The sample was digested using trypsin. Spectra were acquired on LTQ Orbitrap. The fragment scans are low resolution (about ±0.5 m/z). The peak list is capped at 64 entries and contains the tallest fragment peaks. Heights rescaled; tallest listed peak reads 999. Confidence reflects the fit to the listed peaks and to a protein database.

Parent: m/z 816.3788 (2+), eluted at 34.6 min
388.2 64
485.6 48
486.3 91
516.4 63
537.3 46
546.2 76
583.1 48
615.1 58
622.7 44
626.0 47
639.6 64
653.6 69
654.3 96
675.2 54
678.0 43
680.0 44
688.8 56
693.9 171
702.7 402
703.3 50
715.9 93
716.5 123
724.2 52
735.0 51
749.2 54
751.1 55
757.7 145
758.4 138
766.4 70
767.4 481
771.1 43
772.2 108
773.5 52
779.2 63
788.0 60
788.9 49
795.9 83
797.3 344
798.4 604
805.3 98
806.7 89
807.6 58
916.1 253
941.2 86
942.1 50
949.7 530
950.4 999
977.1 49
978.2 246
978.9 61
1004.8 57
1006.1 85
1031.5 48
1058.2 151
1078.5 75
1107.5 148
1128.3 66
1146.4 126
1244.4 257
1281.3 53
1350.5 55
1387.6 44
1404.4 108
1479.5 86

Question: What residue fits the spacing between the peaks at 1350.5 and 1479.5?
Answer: Gap: 129.0 | Match: glutamate (E) | Residue mass: 129.0

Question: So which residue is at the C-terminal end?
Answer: Lysine [K].

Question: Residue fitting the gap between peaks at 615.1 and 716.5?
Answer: The step is 101.4; threonine (T) has residue mass 101.0 and matches it.

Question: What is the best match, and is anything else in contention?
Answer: VQC(+57.02)HEYVTEGFEK(+6.02), confident

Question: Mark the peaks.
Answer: y4 (486.3), y5 (615.1), y10^2 (622.7), a5 (626.0), b5 (654.3), y11-H2O^2 (693.9), y11^2 (702.7), y6 (716.5), y12-H2O^2 (757.7), b7 (916.1), y8 (978.2), y9 (1107.5), b9-H2O (1128.3), b9 (1146.4), y10 (1244.4), b11 (1350.5), y11-NH3 (1387.6), y11 (1404.4), b12 (1479.5)

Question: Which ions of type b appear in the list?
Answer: b5, b7, b9, b11 and b12.

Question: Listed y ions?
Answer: y4, y5, y6, y8, y9, y10 and y11.

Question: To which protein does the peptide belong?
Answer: Prostaglandin reductase 1 (Ptgr1, Q91YR9), residues 296 to 308.